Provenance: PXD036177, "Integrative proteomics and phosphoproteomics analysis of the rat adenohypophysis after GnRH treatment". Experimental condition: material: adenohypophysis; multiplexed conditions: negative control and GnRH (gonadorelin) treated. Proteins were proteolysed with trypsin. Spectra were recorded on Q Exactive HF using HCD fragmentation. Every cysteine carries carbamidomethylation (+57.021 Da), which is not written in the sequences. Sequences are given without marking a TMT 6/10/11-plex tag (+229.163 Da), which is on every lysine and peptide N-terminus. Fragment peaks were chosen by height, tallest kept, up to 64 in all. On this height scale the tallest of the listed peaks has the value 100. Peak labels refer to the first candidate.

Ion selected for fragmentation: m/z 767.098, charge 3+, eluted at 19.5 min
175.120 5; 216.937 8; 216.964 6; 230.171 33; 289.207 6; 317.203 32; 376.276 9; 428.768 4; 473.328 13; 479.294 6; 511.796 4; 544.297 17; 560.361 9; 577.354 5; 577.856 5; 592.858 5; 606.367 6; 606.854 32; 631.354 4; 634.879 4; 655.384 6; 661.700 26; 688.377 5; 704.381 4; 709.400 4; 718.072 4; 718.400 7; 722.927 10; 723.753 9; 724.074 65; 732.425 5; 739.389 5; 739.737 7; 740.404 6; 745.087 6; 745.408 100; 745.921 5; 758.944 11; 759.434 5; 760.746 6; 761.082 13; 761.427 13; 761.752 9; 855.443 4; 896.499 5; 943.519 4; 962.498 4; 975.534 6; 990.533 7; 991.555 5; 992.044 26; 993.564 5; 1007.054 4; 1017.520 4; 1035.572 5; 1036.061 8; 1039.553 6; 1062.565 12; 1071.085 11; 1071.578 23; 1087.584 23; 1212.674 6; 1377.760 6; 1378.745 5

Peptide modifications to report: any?
Modifications to report: none.

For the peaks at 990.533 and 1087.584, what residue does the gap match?
That is a gap of 97.051, so it matches proline (P) (residue mass 97.053).

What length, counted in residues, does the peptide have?
15 residues long.

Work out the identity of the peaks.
{"tag ion": 230.171, "b7^2": 606.854, "b1": 317.203, "y14^2": 992.044, "y14^3": 661.700, "y8": 1087.584, "y8^2": 544.297, "p-17^3": 761.427, "y9^2": 722.927, "y1": 376.276, "y7": 990.533, "y3": 606.367, "a1": 289.207, "b8^2": 655.384, "b10^2": 732.425, "int(PPSQEK)": 896.499, "y13^2": 943.519, "b6": 855.443}

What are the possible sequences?
SPPSQEKPPGTETEK (very strong, 99%)
Probably mixed in: SGTGATATVSPK [z=2] - y2 473.328, y3 560.361, b6 704.381, b9 975.534, b10 1062.565